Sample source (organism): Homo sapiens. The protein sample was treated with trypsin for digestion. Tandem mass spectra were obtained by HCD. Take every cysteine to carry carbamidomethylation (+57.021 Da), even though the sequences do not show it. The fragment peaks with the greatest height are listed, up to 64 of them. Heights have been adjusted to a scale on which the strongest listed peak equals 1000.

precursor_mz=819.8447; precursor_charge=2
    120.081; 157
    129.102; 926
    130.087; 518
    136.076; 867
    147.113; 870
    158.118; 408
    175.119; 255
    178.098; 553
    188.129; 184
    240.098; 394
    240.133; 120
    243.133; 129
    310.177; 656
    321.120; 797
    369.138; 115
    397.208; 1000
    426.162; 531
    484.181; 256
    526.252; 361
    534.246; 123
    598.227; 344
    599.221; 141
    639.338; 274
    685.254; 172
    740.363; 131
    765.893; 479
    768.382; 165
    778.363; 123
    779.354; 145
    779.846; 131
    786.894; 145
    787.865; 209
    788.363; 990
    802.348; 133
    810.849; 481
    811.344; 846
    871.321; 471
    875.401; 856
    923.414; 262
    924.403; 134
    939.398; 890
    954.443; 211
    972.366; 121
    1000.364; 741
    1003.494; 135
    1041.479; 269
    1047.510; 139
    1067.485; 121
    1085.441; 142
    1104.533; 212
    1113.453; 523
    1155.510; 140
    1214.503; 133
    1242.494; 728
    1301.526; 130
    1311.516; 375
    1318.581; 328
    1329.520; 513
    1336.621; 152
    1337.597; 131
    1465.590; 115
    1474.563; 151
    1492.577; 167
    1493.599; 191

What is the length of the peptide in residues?
Residues: 13.

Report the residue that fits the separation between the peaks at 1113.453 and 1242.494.
With a residue mass of 129.043, glutamate (E) matches the gap of 129.041.

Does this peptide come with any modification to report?
Yes. Modification entry: acetylation on the N-terminus.

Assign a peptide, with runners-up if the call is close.
[+42.0106]-YDYNSGEELESYK (prob. 0.99)

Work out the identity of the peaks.
397.21 y_3
129.10 y_1-H2O
147.11 y_1
136.08 Imm-Y
811.34 prec-NH3++
1000.36 b_8
1242.49 b_10
310.18 y_2
1113.45 b_9
130.09 y_1-NH3
1329.52 b_11
810.85 prec-H2O++
871.32 b_7
1311.52 b_11-H2O
526.25 y_4
1318.58 y_11
639.34 y_5
1041.48 y_9
484.18 b_3
954.44 y_8
685.25 b_5
1492.58 b_12
768.38 y_6
1474.56 b_12-H2O
1085.44 a_9
1155.51 y_10
1301.53 a_11
243.13 internal EL
972.37 a_8

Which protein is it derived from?
Serine-threonine kinase receptor-associated protein (STRAP, Q9Y3F4), residues 250 to 262.

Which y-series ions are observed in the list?
y1, y2, y3, y4, y5, y6, y8, y9, y10 and y11.

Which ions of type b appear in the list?
b3, b5, b7, b8, b9, b10, b11 and b12.